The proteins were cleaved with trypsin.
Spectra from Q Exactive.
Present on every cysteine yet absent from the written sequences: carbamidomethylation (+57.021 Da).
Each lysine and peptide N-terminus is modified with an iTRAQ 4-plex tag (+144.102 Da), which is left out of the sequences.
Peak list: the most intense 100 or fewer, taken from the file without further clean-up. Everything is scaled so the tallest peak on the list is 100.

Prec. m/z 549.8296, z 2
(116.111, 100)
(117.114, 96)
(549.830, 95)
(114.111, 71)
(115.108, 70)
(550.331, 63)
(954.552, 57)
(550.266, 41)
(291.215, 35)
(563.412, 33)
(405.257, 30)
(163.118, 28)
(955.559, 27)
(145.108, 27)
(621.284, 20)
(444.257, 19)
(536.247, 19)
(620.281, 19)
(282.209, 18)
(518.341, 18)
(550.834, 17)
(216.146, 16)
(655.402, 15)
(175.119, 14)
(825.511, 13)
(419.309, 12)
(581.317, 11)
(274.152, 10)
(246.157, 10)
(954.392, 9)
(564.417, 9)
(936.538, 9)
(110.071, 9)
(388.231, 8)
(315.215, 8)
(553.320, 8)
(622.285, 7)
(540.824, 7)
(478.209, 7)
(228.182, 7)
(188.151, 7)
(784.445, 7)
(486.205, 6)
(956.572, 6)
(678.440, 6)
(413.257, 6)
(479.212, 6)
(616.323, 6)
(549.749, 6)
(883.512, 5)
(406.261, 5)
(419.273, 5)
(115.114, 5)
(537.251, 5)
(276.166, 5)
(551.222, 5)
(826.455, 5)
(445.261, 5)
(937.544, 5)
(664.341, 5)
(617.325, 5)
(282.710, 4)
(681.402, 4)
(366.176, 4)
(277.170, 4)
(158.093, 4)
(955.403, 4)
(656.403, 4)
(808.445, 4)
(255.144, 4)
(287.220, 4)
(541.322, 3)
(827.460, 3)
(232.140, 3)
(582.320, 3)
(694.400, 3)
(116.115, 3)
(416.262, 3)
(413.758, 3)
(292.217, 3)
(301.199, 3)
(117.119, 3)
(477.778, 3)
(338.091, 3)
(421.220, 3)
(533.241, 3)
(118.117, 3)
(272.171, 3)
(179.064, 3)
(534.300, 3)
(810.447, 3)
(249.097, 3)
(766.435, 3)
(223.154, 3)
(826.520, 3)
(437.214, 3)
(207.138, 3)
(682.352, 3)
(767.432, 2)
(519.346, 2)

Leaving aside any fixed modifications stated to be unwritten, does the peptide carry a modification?
No reportable modification.

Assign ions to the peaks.
116.111 -> reporter ion; 117.114 -> reporter ion; 549.830 -> precursor²⁺; 114.111 -> reporter ion; 115.108 -> reporter ion; 550.331 -> precursor²⁺ M+1; 291.215 -> y1; 405.257 -> y2; 145.108 -> intact tag; 444.257 -> b3; 518.341 -> y3; 550.834 -> precursor²⁺ M+2; 216.146 -> b1; 655.402 -> y4; 581.317 -> b4; 110.071 -> immonium H; 388.231 -> y2-NH3; 315.215 -> b2; 553.320 -> a4; 540.824 -> precursor-H2O²⁺; 188.151 -> a1; 784.445 -> y5; 883.512 -> y6; 406.261 -> y2 M+1; 115.114 -> reporter ion; 445.261 -> b3 M+1; 366.176 -> int(VEH); 656.403 -> y4 M+1; 808.445 -> b6; 287.220 -> a2; 541.322 -> precursor-H2O²⁺ M+1; 582.320 -> b4 M+1; 694.400 -> b5; 116.115 -> reporter ion; 416.262 -> a3; 292.217 -> y1 M+1; 117.119 -> reporter ion; 118.117 -> reporter ion M+1; 766.435 -> y5-H2O; 767.432 -> y5-H2O M+1; 519.346 -> y3 M+1

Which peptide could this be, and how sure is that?
AVEHINK
Estimated confidence: 0.99

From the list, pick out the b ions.
b1, b2, b3, b4, b5 and b6.

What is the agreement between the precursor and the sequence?
The m/z should be 549.8291 in theory, so the error is +0.9 ppm.

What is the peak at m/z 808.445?
You are looking at b6 at m/z 808.445, which corresponds to the first 6 residues (AVEHIN), charge 1+.